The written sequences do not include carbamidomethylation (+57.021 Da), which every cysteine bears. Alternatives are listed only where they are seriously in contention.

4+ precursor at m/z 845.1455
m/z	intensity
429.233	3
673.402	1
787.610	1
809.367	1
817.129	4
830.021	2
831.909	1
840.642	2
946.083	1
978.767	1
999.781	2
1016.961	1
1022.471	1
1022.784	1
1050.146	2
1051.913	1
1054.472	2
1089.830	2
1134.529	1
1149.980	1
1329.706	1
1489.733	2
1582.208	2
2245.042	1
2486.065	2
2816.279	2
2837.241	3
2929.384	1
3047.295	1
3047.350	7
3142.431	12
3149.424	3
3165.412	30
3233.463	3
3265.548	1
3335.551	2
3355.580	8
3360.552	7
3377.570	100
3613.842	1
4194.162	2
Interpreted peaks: 429.23: b4+, 673.40: y6+, 840.64: prec-H2O++++, 946.08: y24+++, 1134.53: y10+, 1489.73: y13+, 3047.35: b26+, 3142.43: b27-H2O+, 3165.41: y27+, 3377.57: prec+
Match: LVTDLTKVHTECCHGDLLECADDRADLAK and a sodium ion in place of a proton (+21.982 Da), position not fixed by the fragments
Match probability: 0.40

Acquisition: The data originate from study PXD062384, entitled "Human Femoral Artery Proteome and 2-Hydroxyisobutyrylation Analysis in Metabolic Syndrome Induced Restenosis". Sampled organism(s): Homo sapiens. The peptides come from proteins digested with trypsin. The experiment used timsTOF Pro as its mass spectrometer. Processing: isotope clusters collapsed and converted to charge 1; other peaks left as measured.